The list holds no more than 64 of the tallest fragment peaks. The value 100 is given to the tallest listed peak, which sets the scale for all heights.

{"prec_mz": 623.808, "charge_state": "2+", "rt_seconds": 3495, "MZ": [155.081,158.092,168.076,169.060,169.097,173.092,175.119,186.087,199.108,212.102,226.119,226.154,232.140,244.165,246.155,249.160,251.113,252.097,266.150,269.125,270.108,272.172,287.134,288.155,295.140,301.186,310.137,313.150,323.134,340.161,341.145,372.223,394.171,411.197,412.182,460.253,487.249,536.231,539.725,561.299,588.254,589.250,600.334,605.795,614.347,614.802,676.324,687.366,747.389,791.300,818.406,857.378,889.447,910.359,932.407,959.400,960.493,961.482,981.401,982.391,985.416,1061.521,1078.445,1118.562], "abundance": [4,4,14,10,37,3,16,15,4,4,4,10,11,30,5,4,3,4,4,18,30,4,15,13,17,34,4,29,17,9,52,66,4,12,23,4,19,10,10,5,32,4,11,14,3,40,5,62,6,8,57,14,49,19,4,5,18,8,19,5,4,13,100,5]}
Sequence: QGTAAMSLDAGPK
Reliability: near certain, 99%
Other contenders: -
Modified residues: none
Calculated mass: 1245.6023 Da
Backbone bonds with an ion: 10 of 12
Observed mass: 1245.601 Da
Order not shown by the fragments: Q1-G2, P12-K13
Peaks accounted for:
155.081 GP internal
158.092 a2
168.076 b2-H2O
169.060 b2-NH3
173.092 TA internal
186.087 b2
226.119 AGP internal
226.154 y2-H2O
244.165 y2
269.125 b3-H2O
270.108 b3-NH3
287.134 b3
301.186 y3
340.161 b4-H2O
341.145 b4-NH3
372.223 y4
411.197 b5-H2O
412.182 b5-NH3
487.249 y5
600.334 y6
614.802 p-H2O 2+
687.366 y7
818.406 y8
857.378 b9-H2O
889.447 y9
1061.521 y11

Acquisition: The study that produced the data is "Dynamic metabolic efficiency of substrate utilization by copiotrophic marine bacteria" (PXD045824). Species in the dataset: Alteromonas macleodii and Ruegeria pomeroyi DSS-3. The proteins had been digested by trypsin. Instrument for these spectra: Orbitrap Fusion.